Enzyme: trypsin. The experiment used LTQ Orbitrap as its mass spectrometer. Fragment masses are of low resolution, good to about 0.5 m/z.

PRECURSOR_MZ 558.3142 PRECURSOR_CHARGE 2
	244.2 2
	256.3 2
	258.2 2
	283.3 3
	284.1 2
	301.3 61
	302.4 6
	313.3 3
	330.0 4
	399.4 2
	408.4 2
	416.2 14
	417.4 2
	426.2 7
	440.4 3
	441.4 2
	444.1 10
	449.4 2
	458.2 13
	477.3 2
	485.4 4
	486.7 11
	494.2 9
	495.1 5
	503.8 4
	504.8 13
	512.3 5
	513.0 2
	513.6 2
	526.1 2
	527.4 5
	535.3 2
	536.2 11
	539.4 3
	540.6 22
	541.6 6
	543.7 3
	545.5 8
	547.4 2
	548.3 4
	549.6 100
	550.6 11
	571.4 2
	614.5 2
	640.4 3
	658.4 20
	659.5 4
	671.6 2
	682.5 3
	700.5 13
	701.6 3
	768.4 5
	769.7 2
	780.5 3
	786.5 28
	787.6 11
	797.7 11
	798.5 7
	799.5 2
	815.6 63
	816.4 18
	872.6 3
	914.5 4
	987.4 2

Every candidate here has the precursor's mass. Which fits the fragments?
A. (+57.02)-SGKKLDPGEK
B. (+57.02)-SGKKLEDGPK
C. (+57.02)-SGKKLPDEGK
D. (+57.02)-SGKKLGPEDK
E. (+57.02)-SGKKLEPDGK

B, which is (+57.02)-SGKKLEDGPK. The b and y ions that match come to 9 for A, 16 for B, 9 for C, 9 for D and 13 for E.

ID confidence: 90%
Peak labels:
244.2 → y2 +PK
301.3 → y3 +G
416.2 → y4 +D
545.5 → y5 +E
658.4 → y6 +L
786.5 → y7 +K
914.5 → y8 +K
571.4 → b5
700.5 → b6 +E
815.6 → b7 +D
872.6 → b8 +G
283.3 → y3-H2O
527.4 → y5-H2O
640.4 → y6-H2O
313.3 → b3-NH3
440.4 → b4-H2O
682.5 → b6-H2O
458.2 → b4 or y8++
549.6 → precursor-H2O++
417.4 → y4 M+1
659.5 → y6 M+1
701.6 → b6 M+1
787.6 → y7 M+1
816.4 → b7 M+1